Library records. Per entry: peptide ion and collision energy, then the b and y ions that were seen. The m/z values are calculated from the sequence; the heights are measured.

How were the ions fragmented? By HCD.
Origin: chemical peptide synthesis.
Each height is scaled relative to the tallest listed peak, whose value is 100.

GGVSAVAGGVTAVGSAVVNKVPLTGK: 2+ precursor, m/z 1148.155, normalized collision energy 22
305.182:8.0 <y3>
372.188:5.0 <b5>
471.256:6.0 <b6>
515.319:100.0 <y5>
542.293:7.0 <b7>
614.387:13.0 <y6>
656.336:8.0 <b9>
742.482:5.0 <y7>
755.405:15.0 <b10>
856.525:12.0 <y8>
877.512:5.0 <y19 2+>
890.999:4.0 <b21 2+>
913.031:8.0 <y20 2+>
927.489:8.0 <b12>
955.594:8.0 <y9>
1026.558:19.0 <b13>
1041.599:4.0 <y23 2+>
1046.592:6.0 <b24 2+>
1054.662:6.0 <y10>
1075.102:5.0 <b25 2+>
1083.579:4.0 <b14>
1119.644:4.0 <y25 2+>
1212.731:7.0 <y12>
1269.753:29.0 <y13>
1340.717:5.0 <b17>
1368.821:16.0 <y14>
1540.906:17.0 <y16>
1681.923:3.0 <b20>
1754.017:11.0 <y19>
1780.992:38.0 <b21>
1825.054:7.0 <y20>
1924.123:3.0 <y21>

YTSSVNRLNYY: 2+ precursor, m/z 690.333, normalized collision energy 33
182.081:17.0 <y1>
265.118:22.0 <b2>
345.145:16.0 <y2>
439.182:1.0 <b4>
518.265:2.0 <b9 2+>
728.373:4.0 <y5>
808.395:12.0 <b7>
842.416:30.0 <y6>
921.479:5.0 <b8>
941.484:19.0 <y7>
1028.516:29.0 <y8>
1035.522:31.0 <b9>
1115.548:100.0 <y9>
1198.585:6.0 <b10>
1216.596:23.0 <y10>

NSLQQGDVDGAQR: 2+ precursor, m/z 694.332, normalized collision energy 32
175.119:11.0 <y1>
202.082:42.0 <b2>
303.178:9.0 <y2>
315.166:53.0 <b3>
374.215:4.0 <y3>
431.236:75.0 <y4>
443.225:11.0 <b4>
473.223:2.0 <y9 2+>
537.252:3.0 <y10 2+>
546.263:34.0 <y5>
571.283:5.0 <b5>
593.794:2.0 <y11 2+>
628.305:2.0 <b6>
645.331:38.0 <y6>
743.332:2.0 <b7>
760.358:17.0 <y7>
817.380:100.0 <y8>
945.438:76.0 <y9>
1073.497:44.0 <y10>
1186.581:8.0 <y11>

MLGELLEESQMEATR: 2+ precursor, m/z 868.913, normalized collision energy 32
175.119:27.0 <y1>
245.132:36.0 <b2>
276.167:9.0 <y2>
302.153:22.0 <b3>
347.204:24.0 <y3>
431.196:29.0 <b4>
476.246:9.0 <y4>
544.280:13.0 <b5>
607.287:15.0 <y5>
735.345:14.0 <y6>
803.393:5.0 <y14 2+>
822.377:50.0 <y7>
951.420:62.0 <y8>
1080.463:100.0 <y9>
1193.547:75.0 <y10>
1306.631:37.0 <y11>
1492.695:43.0 <y13>

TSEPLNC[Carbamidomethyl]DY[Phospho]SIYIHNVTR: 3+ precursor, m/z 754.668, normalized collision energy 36
175.119:24.0 <y1>
189.087:21.0 <b2>
276.167:15.0 <y2>
313.672:27.0 <y5 2+>
318.130:4.0 <b3>
370.214:3.0 <y6 2+>
375.235:11.0 <y3>
451.746:13.0 <y7 2+>
489.278:44.0 <y4>
551.804:3.0 <y9 2+>
626.337:100.0 <y5>
673.319:4.0 <y10 2+>
730.832:4.0 <y11 2+>
739.421:55.0 <y6>
802.340:4.0 <b7>
810.847:9.0 <y12 2+>
867.869:13.0 <y13 2+>
902.484:81.0 <y7>
924.411:5.0 <y14 2+>
972.937:3.0 <y15 2+>
1015.568:11.0 <y8>
1102.600:24.0 <y9>
1345.630:5.0 <y10>
1460.657:4.0 <y11>